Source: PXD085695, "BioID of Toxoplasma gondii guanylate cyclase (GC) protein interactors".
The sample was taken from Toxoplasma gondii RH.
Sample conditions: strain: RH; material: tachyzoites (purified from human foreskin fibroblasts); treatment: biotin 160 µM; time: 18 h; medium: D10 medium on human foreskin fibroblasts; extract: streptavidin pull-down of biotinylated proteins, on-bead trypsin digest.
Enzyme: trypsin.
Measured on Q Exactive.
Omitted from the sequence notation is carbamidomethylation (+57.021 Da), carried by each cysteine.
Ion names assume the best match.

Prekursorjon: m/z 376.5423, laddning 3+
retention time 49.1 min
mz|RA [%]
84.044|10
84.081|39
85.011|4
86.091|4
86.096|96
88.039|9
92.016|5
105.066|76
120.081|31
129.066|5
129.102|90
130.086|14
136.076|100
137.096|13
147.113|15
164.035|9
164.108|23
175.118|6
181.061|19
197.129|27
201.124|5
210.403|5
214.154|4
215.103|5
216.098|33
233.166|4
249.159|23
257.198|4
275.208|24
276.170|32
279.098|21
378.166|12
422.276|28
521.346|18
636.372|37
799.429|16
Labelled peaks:
147.113 → y1+ +K
275.208 → y2+ +K
422.276 → y3+ +F
521.346 → y4+ +V
636.372 → y5+ +D
799.429 → y6+ +Y
216.098 → b2+ +SQ
129.102 → y1-H2O+
130.086 → y1-NH3+
257.198 → y2-H2O+
215.103 → int(DV)
276.170 → int(FK)
279.098 → int(YD)
378.166 → int(YDV)
84.044 → imm Q-NH3
84.081 → imm K-NH3
86.096 → imm L/I
88.039 → imm D
120.081 → imm F
136.076 → imm Y
Sequence: SQIYDVFKK - 99%
Formula: C53H82N12O15
Theoretical neutral mass: 1126.6023 Da
Precursor error: +2.5 ppm
Matched intensity: 73%
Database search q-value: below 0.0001
From protein: RNA helicase (BN1205_001330, A0A0F7VFL4)
Location: 200-208
Protein's organism: Toxoplasma gondii
Observed mass: 1126.605 Da